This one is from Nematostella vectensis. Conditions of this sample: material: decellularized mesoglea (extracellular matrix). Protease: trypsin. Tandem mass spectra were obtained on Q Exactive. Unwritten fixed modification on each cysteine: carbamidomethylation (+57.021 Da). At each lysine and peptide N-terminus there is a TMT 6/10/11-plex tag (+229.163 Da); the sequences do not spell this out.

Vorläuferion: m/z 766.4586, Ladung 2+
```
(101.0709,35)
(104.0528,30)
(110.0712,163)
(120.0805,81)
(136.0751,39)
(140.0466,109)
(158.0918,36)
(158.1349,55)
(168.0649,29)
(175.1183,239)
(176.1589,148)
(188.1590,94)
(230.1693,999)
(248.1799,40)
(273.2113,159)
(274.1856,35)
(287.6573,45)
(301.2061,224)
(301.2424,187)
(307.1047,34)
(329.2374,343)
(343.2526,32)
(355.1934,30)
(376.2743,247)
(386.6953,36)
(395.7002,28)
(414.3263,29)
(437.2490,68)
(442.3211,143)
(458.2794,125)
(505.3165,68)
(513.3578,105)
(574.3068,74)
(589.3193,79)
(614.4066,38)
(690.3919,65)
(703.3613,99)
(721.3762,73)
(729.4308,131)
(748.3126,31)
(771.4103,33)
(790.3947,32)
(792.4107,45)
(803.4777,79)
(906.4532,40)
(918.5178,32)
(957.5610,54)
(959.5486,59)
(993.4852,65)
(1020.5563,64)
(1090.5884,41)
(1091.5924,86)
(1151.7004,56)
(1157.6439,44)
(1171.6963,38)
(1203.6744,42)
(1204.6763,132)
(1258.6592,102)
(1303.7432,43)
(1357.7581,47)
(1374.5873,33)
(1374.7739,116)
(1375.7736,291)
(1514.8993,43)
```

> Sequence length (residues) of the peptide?
Length: 10 residues.

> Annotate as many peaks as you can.
230.1693  cleaved tag
301.2424  a_1
329.2374  b_1
376.2743  y_1
414.3263  a_2
442.3211  b_2
505.3165  y_2
513.3578  b_3
614.4066  b_4
690.3919  y_4
729.4308  b_5
803.4777  y_5
1090.5884  y_8
1203.6744  y_9

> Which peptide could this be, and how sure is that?
VIATDINAEK
Posterior probability: 0.99

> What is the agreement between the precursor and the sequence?
The expected m/z is 766.4584, making the error +0.2 ppm.